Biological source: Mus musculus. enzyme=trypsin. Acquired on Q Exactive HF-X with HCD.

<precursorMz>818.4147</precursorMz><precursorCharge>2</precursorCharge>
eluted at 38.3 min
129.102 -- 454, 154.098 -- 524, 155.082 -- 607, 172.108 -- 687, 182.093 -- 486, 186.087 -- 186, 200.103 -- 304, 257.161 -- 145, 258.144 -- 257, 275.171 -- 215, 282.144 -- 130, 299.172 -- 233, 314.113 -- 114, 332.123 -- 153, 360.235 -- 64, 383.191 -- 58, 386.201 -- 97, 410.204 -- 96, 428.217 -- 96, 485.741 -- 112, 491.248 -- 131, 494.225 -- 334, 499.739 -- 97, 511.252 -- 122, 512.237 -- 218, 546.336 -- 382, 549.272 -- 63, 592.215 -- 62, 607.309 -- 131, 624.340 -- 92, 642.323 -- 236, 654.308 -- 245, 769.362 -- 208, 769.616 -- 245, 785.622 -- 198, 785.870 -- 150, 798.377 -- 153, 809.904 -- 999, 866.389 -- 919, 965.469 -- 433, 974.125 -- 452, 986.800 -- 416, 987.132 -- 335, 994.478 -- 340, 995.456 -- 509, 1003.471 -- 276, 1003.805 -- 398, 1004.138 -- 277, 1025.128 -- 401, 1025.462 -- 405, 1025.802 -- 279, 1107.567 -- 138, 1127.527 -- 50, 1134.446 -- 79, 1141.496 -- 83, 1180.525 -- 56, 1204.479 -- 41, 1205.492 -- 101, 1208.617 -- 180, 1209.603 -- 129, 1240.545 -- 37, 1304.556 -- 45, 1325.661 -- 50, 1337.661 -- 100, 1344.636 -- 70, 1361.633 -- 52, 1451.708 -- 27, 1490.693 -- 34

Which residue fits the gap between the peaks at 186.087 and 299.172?
The step is 113.085; leucine or isoleucine (L/I) has residue mass 113.084 and matches it.

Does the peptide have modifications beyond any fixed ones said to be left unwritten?
None.

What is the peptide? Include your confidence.
#1 QGLETLKPDYSEQK (99%)

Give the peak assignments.
275.171: y2; 491.248: y4; 654.308: y5; 866.389: y7; 994.478: y8; 1107.567: y9; 1208.617: y10; 1337.661: y11; 186.087: b2; 299.172: b3; 428.217: b4; 129.102: y1-H2O; 257.161: y2-H2O; 258.144: y2-NH3; 386.201: y3-H2O; 282.144: b3-NH3; 410.204: b4-H2O; 511.252: b5-H2O; 512.237: b5-NH3; 624.340: b6-H2O; 1344.636: b12-NH3; 809.904: p-NH3++

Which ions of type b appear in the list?
b2, b3 and b4.

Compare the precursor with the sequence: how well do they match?
Referenced to the computed m/z of 818.4149, the error is -0.2 ppm.

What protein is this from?
FMR1-interacting protein NUFIP2 (Nufip2, Q5F2E7), residues 256 to 269.

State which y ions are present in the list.
y2, y4, y5, y7, y8, y9, y10 and y11.